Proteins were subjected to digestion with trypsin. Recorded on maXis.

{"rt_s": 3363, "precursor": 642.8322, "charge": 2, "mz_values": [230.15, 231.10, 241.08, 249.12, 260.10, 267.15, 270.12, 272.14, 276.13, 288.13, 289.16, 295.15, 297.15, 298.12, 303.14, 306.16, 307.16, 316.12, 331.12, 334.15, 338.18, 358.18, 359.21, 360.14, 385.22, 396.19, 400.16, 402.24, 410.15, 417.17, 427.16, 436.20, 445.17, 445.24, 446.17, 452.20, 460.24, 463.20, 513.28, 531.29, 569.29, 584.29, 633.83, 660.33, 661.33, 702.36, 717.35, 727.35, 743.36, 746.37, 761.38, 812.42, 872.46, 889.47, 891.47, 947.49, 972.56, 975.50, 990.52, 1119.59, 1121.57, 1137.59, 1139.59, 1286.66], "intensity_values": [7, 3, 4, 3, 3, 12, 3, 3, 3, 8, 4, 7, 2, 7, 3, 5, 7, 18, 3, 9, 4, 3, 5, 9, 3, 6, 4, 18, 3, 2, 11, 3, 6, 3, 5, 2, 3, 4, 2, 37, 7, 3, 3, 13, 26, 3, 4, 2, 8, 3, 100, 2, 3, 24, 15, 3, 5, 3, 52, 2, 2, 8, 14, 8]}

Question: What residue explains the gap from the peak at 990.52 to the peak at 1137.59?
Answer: It works out to 147.07, which fits phenylalanine (F) (residue mass 147.07).

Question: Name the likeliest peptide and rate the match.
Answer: FFTKTEELNR
Assignment confidence: very high, 99%

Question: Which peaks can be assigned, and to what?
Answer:
761.38: y6
990.52: y8
531.29: y4
889.47: y7
402.24: y3
660.33: y5
267.15: a2
360.14: int TEE
1137.59: y9
295.15: b2
230.15: int TK
569.29: y9^2
396.19: b3
289.16: y2
633.83: p-H2O^2
445.24: y7^2
249.12: int FT
272.14: y2-NH3
385.22: y3-NH3
231.10: int TE
1119.59: y9-H2O

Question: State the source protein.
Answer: Keratin, type I cytoskeletal 14 (KRT14, P02533, Homo sapiens), residues 306 to 315.

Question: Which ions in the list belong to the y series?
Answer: y2, y3, y4, y5, y6, y7, y8 and y9.